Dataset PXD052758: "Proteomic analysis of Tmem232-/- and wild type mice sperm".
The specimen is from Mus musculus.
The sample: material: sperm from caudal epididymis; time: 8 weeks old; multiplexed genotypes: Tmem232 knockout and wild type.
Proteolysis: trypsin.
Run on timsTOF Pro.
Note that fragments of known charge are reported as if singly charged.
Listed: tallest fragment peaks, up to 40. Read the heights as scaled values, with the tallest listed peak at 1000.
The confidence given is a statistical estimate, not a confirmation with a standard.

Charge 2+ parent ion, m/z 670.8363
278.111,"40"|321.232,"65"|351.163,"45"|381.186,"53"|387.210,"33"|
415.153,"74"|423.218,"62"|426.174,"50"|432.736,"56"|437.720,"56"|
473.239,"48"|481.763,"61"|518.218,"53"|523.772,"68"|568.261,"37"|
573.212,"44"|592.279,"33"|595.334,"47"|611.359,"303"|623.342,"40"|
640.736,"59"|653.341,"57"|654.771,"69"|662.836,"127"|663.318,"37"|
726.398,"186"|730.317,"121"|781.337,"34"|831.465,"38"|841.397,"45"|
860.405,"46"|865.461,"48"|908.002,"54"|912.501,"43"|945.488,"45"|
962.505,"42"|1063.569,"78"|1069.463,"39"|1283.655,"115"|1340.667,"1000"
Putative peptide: GGYTVHDKPNPR - favoured, 75% or something else - outside chance, 25%
Precursor neutral mass: 1339.658 Da
Annotated peaks:
278.111,"40" = b_3+|321.232,"65" = unassigned|351.163,"45" = unassigned|381.186,"53" = HDK internal|387.210,"33" = unassigned|
415.153,"74" = unassigned|423.218,"62" = y_7-H2O++|426.174,"50" = unassigned|432.736,"56" = unassigned|437.720,"56" = unassigned|
473.239,"48" = unassigned|481.763,"61" = y_8++|518.218,"53" = unassigned|523.772,"68" = y_9-NH3++|568.261,"37" = unassigned|
573.212,"44" = unassigned|592.279,"33" = unassigned|595.334,"47" = unassigned|611.359,"303" = y_5+|623.342,"40" = unassigned|
640.736,"59" = unassigned|653.341,"57" = unassigned|654.771,"69" = unassigned|662.836,"127" = unassigned|663.318,"37" = unassigned|
726.398,"186" = y_6+|730.317,"121" = b_7+|781.337,"34" = unassigned|831.465,"38" = unassigned|841.397,"45" = b_8-NH3+|
860.405,"46" = unassigned|865.461,"48" = unassigned|908.002,"54" = unassigned|912.501,"43" = unassigned|945.488,"45" = y_8-NH3+|
962.505,"42" = y_8+|1063.569,"78" = y_9+|1069.463,"39" = unassigned|1283.655,"115" = y_11+|1340.667,"1000" = precursor+